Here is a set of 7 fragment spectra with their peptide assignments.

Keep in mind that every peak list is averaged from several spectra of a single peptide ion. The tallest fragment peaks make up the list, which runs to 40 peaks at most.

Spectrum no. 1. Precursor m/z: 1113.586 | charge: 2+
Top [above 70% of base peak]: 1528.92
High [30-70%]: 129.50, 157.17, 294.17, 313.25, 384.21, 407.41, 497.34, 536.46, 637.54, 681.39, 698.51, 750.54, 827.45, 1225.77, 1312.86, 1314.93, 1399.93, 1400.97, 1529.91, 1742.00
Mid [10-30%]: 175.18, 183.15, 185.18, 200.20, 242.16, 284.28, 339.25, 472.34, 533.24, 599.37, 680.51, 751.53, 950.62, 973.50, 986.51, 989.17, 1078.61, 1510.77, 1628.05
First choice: ALQATNVESSFQTVLTEIFK
Confidence: high
Molecular formula: C100H160N24O33; Calculated mass: 2225.1580 Da; Order not fixed by the main ion series: A1-L2, F11-Q12, T13-V14, F19-K20
Matched peaks: a2 = 157.17 | b2 = 185.18 | y2 = 294.17 | b3 = 313.25 | b4 = 384.21 | y3 = 407.41 | y4 = 536.46 | b6 = 599.37 | y5 = 637.54 | b7-18 = 680.51 | b7-17 = 681.39 | b7 = 698.51 | y6 = 750.54 | y6 iso1 = 751.53 | b8 = 827.45 | y8 = 950.62 | a10 = 973.50 | y10 = 1225.77 | y11 = 1312.86 | y12 = 1399.93 | y12 iso1 = 1400.97 | y13 = 1528.92 | y13 iso1 = 1529.91 | y14 = 1628.05 | y15 = 1742.00

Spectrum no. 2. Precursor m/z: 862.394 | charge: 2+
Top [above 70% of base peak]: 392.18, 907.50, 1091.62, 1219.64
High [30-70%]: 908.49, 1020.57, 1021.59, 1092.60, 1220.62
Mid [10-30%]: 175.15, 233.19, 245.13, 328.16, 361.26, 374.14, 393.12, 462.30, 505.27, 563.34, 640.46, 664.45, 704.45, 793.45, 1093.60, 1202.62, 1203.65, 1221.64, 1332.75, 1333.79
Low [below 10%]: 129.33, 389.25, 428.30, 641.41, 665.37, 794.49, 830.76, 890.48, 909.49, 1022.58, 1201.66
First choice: DEM[Oxidation]IQAINETTTGER
Confidence: high
Molecular formula: C68H114N20O30S; Calculated mass: 1722.7730 Da; Order not fixed by the main ion series: D1-E2, G13-E14
Matched peaks: y1 = 175.15 | b2 = 245.13 | y3 = 361.26 | b3-18 = 374.14 | b3 = 392.18 | b3 iso1 = 393.12 | y4 = 462.30 | b4 = 505.27 | y5 = 563.34 | y6 = 664.45 | y6 iso1 = 665.37 | b6 = 704.45 | y7 = 793.45 | y7 iso1 = 794.49 | y8-17 = 890.48 | y8 = 907.50 | y8 iso1 = 908.49 | y9 = 1020.57 | y9 iso1 = 1021.59 | y10 = 1091.62 | y10 iso1 = 1092.60 | y11-18 = 1201.66 | y11-17 = 1202.62 | y11-17 iso1 = 1203.65 | y11 = 1219.64 | y11 iso1 = 1220.62 | y12 = 1332.75 | y12 iso1 = 1333.79

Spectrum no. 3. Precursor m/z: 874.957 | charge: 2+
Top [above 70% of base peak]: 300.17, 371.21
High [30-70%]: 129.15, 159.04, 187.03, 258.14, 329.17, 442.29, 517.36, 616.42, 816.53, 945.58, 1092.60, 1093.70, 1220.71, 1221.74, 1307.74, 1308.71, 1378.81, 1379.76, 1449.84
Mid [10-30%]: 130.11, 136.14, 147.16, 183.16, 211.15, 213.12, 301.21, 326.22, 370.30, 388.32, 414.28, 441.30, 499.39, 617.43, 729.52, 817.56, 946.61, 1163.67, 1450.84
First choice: DAIAASGAFESIVEQLK
Confidence: high
Molecular formula: C77H125N19O27; Calculated mass: 1747.8992 Da; Order not fixed by the main ion series: D1-A2, Q15-L16
Matched peaks: y1-18 = 129.15 | y1 = 147.16 | a2 = 159.04 | b2 = 187.03 | b3 = 300.17 | y3-18 = 370.30 | b4 = 371.21 | y3 = 388.32 | a5 = 414.28 | b5 = 442.29 | y4-18 = 499.39 | y4 = 517.36 | y5 = 616.42 | y5 iso1 = 617.43 | y6 = 729.52 | y7 = 816.53 | y7 iso1 = 817.56 | y8 = 945.58 | y8 iso1 = 946.61 | y9 = 1092.60 | y9 iso1 = 1093.70 | y10 = 1163.67 | y11 = 1220.71 | y11 iso1 = 1221.74 | y12 = 1307.74 | y12 iso1 = 1308.71 | y13 = 1378.81 | y13 iso1 = 1379.76 | y14 = 1449.84 | y14 iso1 = 1450.84

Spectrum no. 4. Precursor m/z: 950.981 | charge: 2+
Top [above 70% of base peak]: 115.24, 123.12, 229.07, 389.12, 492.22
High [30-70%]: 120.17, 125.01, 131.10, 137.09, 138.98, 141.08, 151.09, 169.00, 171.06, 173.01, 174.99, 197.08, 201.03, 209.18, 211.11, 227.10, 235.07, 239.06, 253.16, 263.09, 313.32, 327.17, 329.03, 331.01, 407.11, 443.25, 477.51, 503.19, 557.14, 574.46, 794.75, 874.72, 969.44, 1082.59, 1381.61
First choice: DFSGILSVLSSEYNIEK
Confidence: fairly high
Molecular formula: C85H133N19O30; Calculated mass: 1899.9466 Da; Order not fixed by the main ion series: D1-F2, S3-G4, L6-V8, S10-Y13, N14-K17
Matched peaks: immonium F = 120.17 | a2 = 235.07 | b2 = 263.09 | y3 or b4-18 = 389.12 | b4 = 407.11 | a5 = 492.22 | y4 = 503.19 | y8 = 969.44 | y9 = 1082.59 | y12 = 1381.61

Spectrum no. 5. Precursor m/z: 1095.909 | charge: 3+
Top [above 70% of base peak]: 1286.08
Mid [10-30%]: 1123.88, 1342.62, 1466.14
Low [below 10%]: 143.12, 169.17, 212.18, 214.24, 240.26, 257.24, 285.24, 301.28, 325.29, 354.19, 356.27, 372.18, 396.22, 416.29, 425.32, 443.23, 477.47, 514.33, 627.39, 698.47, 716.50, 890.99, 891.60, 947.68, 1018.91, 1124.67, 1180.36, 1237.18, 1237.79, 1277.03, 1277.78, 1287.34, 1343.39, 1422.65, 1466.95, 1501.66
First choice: AAAAASC[Carbamidomethyl]LPNLPIAALPQNATSGTAPGAGVRPGSR
Confidence: fairly high
Molecular formula: C139H233N45O45S; Calculated mass: 3284.7048 Da; Order not fixed by the main ion series: P12-I13, P17-R31, P32-R35
Matched peaks: b2 = 143.12 | b3 = 214.24 | b4 = 285.24 | b5 = 356.27 | y4 = 416.29 | b6 = 443.23 | b8 = 716.50 | y19(2+) = 890.99 | y20(2+) = 947.68 | y22(2+) = 1018.91 | y24(2+) = 1123.88 | y25(2+) = 1180.36 | y26(2+) = 1237.18 | y27(2+) = 1286.08 | y28(2+) = 1342.62 | y29(2+) = 1422.65 | y30(2+) = 1466.14 | y31(2+) = 1501.66

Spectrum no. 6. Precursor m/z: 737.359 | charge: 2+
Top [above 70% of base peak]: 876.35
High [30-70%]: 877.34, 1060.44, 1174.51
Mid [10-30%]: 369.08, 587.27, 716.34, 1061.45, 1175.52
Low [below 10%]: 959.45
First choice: EGLNLAC[Carbamidomethyl]ENALNR
Confidence: fairly high
Molecular formula: C59H100N20O22S; Calculated mass: 1472.7042 Da; Taxon: Zea mays; Order not fixed by the main ion series: E1-L3, L5-A6, N9-R13
Matched peaks: y5 = 587.27 | y6 = 716.34 | y7 = 876.35 | y7 iso1 = 877.34 | y9 = 1060.44 | y9 iso1 = 1061.45 | y10 = 1174.51 | y10 iso1 = 1175.52

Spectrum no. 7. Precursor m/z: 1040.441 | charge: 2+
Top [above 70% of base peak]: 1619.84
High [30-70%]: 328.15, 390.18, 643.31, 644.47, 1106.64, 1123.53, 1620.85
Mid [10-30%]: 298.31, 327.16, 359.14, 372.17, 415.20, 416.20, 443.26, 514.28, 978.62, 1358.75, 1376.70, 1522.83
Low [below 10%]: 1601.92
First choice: C[Carbamidomethyl]DGGAPDDWEGEFFPGVPK
Confidence: fairly high
Molecular formula: C93H126N22O31S; Calculated mass: 2078.8680 Da; Order not fixed by the main ion series: C1-G4, D7-W9, E10-F13, F14-K19
Matched peaks: b4-18 = 372.17 | b4 = 390.18 | b5-18 = 443.26 | y6 = 644.47 | y10 = 1106.64 | y13 = 1522.83 | y14-18 = 1601.92 | y14 = 1619.84 | y14 iso1 = 1620.85

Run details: The sample was taken from Zea mays. Fragmentation: HCD. Fragment tolerance: 0.5 m/z.